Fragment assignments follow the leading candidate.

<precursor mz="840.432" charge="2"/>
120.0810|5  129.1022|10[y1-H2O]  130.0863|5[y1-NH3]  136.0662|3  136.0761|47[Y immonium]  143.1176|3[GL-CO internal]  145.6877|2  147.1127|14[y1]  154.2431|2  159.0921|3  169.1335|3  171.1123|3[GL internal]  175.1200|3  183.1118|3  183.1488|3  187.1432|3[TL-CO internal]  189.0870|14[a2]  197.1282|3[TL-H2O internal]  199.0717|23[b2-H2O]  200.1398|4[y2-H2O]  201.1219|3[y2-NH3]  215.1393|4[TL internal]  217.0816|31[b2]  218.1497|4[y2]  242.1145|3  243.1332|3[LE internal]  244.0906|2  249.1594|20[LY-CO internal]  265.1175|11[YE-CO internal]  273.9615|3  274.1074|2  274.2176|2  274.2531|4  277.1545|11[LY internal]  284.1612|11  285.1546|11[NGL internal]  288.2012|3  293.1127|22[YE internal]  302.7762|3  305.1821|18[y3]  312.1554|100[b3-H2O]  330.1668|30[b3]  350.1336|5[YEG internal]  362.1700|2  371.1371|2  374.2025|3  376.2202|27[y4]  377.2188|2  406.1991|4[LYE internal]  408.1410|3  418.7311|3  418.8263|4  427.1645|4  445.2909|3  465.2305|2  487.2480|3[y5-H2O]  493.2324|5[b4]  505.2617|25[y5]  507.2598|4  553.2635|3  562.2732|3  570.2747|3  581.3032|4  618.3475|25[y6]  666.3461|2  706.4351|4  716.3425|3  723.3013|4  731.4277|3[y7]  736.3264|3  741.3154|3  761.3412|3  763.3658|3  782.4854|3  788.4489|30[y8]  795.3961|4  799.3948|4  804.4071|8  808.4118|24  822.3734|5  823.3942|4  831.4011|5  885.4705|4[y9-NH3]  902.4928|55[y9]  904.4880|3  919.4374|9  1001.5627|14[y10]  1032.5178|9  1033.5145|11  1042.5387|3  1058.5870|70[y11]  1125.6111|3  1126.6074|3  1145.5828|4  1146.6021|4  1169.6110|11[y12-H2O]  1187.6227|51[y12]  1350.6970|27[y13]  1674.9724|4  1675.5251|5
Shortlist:
* DTLYEGVNGLLEASAK [near certain]
Modified residues: none | Monoisotopic mass: 1678.8414 Da | Share of listed intensity explained: 75% | Protein: Large ribosomal subunit protein uL1 (RpL10Ab, Q9VTP4) | Location: 8-23 | Protein's organism: Drosophila melanogaster | Observed mass: 1678.849 Da | Order taken from the database: D1-T2

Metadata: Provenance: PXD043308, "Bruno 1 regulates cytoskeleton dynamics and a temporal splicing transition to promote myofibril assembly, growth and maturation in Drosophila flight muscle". The origin of the sample is Drosophila melanogaster. Sample details: material: flight muscle. Peptides were generated by digestion with trypsin. Fragmentation: HCD; instrument: Q Exactive HF.